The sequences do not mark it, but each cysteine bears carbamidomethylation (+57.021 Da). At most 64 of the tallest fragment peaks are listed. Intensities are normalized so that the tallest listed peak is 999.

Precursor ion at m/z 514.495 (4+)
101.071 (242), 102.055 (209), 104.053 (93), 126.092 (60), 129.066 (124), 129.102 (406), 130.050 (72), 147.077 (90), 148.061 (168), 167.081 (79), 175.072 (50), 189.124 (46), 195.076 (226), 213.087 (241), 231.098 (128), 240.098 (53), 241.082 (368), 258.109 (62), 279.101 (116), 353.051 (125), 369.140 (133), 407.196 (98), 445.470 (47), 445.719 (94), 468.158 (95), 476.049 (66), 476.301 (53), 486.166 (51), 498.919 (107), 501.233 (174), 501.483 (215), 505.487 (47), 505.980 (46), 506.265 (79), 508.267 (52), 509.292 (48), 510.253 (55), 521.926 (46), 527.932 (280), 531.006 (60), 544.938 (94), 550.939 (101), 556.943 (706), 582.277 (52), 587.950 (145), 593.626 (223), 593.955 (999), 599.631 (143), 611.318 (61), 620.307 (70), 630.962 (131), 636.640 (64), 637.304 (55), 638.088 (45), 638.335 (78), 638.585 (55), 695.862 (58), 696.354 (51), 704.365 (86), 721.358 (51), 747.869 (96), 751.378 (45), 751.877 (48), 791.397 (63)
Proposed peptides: {"EEQSSSSVKKDETNVKME": "high, 99%"}
Chemical formula: C82H139N23O36S
Share of listed intensity explained: 41%
Backbone bonds with an ion: 12 of 17
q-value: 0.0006
From protein: Heterogeneous nuclear ribonucleoproteins C1/C2 (HNRNPC, P07910)
Protein positions: 235-252
Organism: Homo sapiens
Observed mass: 2053.951 Da
Order not shown by the fragments: S7-V8, K9-E12
Explained peaks:
- y1, 148.061
- y2, 279.101
- y3, 407.196
- y4, 506.265
- y5, 620.307
- y6, 721.358
- y10^2, 611.318
- y12^2, 704.365
- y13^2, 747.869
- y13^3, 498.919
- y14^2, 791.397
- y14^3, 527.932
- y15^3, 556.943
- y16^3, 599.631
- b17^3, 636.640
- y1-H2O, 130.050
- b2-H2O, 241.082
- b3-H2O, 369.140
- a1, 102.055
- a2, 231.098
- imm Q, 101.071
- imm M, 104.053

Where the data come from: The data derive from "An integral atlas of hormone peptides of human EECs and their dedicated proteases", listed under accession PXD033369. The sample under study is from Homo sapiens. Human ileum-derived organoids with doxycycline-inducible NEUROG3 were differentiated into enteroendocrine cells to study prohormone processing. CRISPR-Cas9 knockouts of hormone-processing proteases (PCSK1, PCSK2, PCSK1/PCSK2, CPE, CPB1 and others) were compared with parental and wild-type sibling clones by peptidomics of intracellular lysates and stimulated secretomes, in technical triplicates. Experimental condition: genotype: CPE knockout. Was there a digestion step? No, the peptides were measured without protease treatment. Instrument: Orbitrap Exploris 480.